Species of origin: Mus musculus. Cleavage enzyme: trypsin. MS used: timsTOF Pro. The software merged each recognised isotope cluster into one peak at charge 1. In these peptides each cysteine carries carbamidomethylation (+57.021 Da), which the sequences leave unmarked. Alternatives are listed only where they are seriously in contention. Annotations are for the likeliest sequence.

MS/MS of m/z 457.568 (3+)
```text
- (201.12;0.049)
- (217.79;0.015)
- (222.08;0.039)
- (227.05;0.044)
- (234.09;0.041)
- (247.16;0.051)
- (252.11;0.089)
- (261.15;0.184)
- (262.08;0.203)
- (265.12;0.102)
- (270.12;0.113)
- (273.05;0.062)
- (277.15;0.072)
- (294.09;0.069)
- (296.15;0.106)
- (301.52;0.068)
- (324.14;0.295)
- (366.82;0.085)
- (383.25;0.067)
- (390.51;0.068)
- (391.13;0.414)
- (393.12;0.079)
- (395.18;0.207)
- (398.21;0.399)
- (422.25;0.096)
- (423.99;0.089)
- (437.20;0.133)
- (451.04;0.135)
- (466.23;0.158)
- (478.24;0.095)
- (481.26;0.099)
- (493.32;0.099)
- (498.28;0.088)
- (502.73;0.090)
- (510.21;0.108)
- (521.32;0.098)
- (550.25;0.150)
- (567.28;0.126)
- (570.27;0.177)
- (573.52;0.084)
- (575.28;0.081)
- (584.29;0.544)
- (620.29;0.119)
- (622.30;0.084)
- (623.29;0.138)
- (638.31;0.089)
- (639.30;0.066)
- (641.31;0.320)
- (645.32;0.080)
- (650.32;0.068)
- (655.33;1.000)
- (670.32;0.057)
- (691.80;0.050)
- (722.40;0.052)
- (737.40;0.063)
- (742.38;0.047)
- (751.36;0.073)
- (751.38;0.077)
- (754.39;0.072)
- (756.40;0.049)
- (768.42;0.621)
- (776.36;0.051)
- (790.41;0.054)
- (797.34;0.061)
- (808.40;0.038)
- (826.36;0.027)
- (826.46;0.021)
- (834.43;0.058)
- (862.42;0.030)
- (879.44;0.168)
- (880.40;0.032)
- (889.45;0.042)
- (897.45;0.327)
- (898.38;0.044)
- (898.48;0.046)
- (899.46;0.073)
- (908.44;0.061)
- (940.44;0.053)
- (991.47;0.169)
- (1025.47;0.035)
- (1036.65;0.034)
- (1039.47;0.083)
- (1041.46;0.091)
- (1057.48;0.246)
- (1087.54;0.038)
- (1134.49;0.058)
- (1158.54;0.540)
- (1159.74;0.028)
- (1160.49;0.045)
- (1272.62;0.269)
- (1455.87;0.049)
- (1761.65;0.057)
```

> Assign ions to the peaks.
261.15 y2 | 391.13 int TCE | 395.18 int AWH | 398.21 y3 | 567.28 y4-NH3 | 584.29 y4 | 655.33 y5 | 751.38 y6-NH3 | 768.42 y6 | 879.44 y7-H2O | 897.45 y7 | 1039.47 y8-H2O | 1057.48 y8 | 1158.54 y9

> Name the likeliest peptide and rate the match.
VITCEIAWHNK
Confidence in the match: 99%

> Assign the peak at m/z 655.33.
Identity of m/z 655.33: y5 - the last 5 residues (AWHNK), charge 1+.